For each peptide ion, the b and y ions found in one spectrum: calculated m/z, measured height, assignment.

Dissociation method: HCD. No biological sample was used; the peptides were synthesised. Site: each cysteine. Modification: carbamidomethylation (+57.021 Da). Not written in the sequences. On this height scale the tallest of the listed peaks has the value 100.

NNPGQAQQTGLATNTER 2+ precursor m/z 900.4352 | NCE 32
175.119 10 y1
229.093 15 b2
304.162 3 y2
326.146 3 b3
383.167 4 b4
405.209 5 y3
511.226 4 b5
519.252 8 y4
582.263 6 b6
609.807 1 y11^2
620.300 16 y5
645.326 1 y12^2
691.337 23 y6
709.355 1 y13^2
710.322 2 b7
737.866 1 y14^2
786.392 100 y15^2
804.421 7 y7
838.380 1 b8
843.414 2 y16^2
861.442 29 y8
939.428 1 b9
962.490 33 y9
996.449 1 b10
1090.549 26 y10
1109.533 1 b11
1218.607 26 y11
1289.644 32 y12
1417.703 6 y13
1474.724 9 y14
1571.777 10 y15

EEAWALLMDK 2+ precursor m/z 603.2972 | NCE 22
147.113 3 y1
259.092 18 b2
262.140 11 y2
330.130 11 b3
393.180 24 y3
438.736 16 y7^2
474.255 13 y8^2
506.264 44 y4
516.209 4 b4
538.776 1 y9^2
587.246 3 b5
619.348 44 y5
690.385 100 y6
700.330 2 b6
813.414 3 b7
876.465 34 y7
944.455 1 b8
947.502 39 y8
1059.482 1 b9
1076.544 1 y9

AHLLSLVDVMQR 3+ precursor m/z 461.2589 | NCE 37
175.119 44 y1
209.103 71 b2
267.147 1 y4^2
303.178 21 y2
322.187 79 b3
434.218 67 y3
435.271 17 b4
522.303 28 b5
533.286 66 y4
635.388 18 b6
648.313 100 y5
734.456 2 b7
747.382 9 y6
849.483 4 b8